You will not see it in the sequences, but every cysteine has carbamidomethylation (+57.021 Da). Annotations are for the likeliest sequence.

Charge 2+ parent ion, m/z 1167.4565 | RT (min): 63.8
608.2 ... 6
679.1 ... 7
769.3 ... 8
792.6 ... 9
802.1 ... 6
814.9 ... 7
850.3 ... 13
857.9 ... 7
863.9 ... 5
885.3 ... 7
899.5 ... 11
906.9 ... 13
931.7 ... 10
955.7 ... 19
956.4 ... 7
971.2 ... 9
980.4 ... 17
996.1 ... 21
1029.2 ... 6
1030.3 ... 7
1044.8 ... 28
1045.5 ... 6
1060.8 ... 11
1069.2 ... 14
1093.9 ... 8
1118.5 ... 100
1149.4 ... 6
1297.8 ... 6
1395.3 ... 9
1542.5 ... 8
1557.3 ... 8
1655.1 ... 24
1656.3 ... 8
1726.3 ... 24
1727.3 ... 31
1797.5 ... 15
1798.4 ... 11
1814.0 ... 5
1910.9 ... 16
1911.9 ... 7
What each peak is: 608.2 -> y(5); 679.1 -> y(6) +A; 792.6 -> y(7) +L; 1395.3 -> b(11); 1542.5 -> b(12) +F; 1726.3 -> b(14) +LA; 1797.5 -> b(15) +A; 899.5 -> b(15) 2+; 1910.9 -> b(16) +L; 955.7 -> b(16) 2+; 1093.9 -> b(18) 2+ +FE; 1557.3 -> b(13)-H3PO4; 814.9 -> b(14)-H3PO4 2+; 850.3 -> b(15)-H3PO4 2+; 906.9 -> b(16)-H3PO4 2+; 980.4 -> b(17)-H3PO4 2+; 1044.8 -> b(18)-H3PO4 2+; 1118.5 -> precursor-H3PO4 2+; 1798.4 -> b(15) isotope; 1911.9 -> b(16) isotope
ID: GEM[+15.9949]QQRGS[+79.9663]S[+79.9663]EEFLAALFEE - 0.90
Modified residues: oxidation on M3, phosphorylation on S8 and phosphorylation on S9 | Monoisotopic mass: 2332.8960 Da | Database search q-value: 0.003 | Taxon: Mus musculus | Observed mass: 2332.898 Da | Stretches of unproven order: G1-E11, F17-E18

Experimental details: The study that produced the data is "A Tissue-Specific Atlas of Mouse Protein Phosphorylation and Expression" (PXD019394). Taxon: Mus musculus. Sample conditions: run type: fraction series; material: testis; extract: phosphopeptides, SCX-IMAC enrichment; fraction: 1. The protease here was trypsin. Instrument and fragmentation method: LTQ Orbitrap, CID. Fragment tolerance: 0.5 m/z.